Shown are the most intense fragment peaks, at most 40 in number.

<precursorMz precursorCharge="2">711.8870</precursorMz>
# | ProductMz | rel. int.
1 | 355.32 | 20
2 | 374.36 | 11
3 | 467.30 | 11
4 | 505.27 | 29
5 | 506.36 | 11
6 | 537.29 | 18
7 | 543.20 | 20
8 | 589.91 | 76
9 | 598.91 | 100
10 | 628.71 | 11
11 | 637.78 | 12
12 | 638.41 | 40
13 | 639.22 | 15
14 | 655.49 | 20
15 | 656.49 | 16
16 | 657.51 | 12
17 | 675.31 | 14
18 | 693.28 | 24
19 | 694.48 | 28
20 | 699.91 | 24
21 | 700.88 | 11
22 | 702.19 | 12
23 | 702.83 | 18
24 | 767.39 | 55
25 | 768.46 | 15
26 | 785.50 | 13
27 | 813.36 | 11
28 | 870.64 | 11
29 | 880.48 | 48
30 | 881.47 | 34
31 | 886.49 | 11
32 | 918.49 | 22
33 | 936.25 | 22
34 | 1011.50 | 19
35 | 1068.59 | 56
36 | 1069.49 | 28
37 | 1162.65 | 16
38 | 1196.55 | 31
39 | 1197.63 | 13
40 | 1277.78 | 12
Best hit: ILQGMIETYINK
Reliability: 99%
Modified residues: none
Explained intensity: 70%
Backbone bonds with an ion: 10 of 11
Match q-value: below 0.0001
Precursor neutral mass: 1421.759 Da
Identified fragments: y3+ +INK 374.36; y4+ +Y 537.29; y5+ +T 638.41; y6+ +E 767.39; y7+ +I 880.48; y8+ +M 1011.50; y9+ +G 1068.59; y10+ +Q 1196.55; y10++ 598.91; y11++ +L 655.49; b3+ +ILQ 355.32; b5+ +GM 543.20; b7+ +IE 785.50; b8+ +T 886.49; b10+ +YI 1162.65; y10-H2O++ 589.91; precursor-H2O++ 702.83; y5+ 13C 639.22; y6+ 13C 768.46; y7+ 13C 881.47; y9+ 13C 1069.49; y10+ 13C 1197.63

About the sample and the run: The study's record names Bathymodiolus thermophilus and Bathymodiolus azoricus. Sample details: material: gill tissue. Digestion enzyme: trypsin. MS2 resolution: low (0.5 m/z tolerance).